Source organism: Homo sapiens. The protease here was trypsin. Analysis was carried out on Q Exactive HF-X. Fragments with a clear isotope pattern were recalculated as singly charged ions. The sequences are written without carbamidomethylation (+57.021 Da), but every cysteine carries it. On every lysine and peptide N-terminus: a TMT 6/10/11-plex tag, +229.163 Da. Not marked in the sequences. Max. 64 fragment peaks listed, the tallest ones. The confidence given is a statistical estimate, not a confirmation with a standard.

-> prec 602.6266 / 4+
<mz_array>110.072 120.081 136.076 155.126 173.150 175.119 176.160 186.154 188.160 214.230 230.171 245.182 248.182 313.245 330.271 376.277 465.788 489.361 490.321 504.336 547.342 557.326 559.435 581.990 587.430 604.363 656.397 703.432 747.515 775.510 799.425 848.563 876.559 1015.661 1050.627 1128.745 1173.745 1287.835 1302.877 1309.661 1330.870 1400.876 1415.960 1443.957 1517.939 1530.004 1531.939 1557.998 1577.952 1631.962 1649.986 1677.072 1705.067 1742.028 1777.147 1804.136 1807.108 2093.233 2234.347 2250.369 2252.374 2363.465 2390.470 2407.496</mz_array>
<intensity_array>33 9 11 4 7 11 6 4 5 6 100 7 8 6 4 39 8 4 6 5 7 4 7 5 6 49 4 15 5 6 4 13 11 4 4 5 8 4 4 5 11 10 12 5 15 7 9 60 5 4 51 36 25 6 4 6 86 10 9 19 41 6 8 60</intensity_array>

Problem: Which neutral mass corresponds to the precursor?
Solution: (m/z − 1.00728) × 4 = 2406.477 Da.

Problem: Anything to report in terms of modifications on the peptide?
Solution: Nope.

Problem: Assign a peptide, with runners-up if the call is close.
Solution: KTSTPKINFVGGNK 99%

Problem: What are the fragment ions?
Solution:
mz,ion
120.081,imm. F
230.171,intact tag
376.277,y1
490.321,y2
547.342,y3
559.435,a1
587.430,b1
604.363,y4
703.432,y5
747.515,a3
775.510,b3
848.563,a4
876.559,b4
1302.877,a6
1330.870,b6
1415.960,a7
1443.957,b7
1530.004,a8
1531.939,y10
1557.998,b8
1677.072,a9
1705.067,b9
1804.136,b10
2407.496,p

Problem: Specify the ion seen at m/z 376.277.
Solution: The annotation at m/z 376.277 is y1, which stands for the last residue (K), charge 1+.

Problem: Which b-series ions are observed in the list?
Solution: b1, b3, b4, b6, b7, b8, b9 and b10.

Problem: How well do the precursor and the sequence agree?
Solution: The deviation from the calculated m/z of 602.6265 is +0.1 ppm.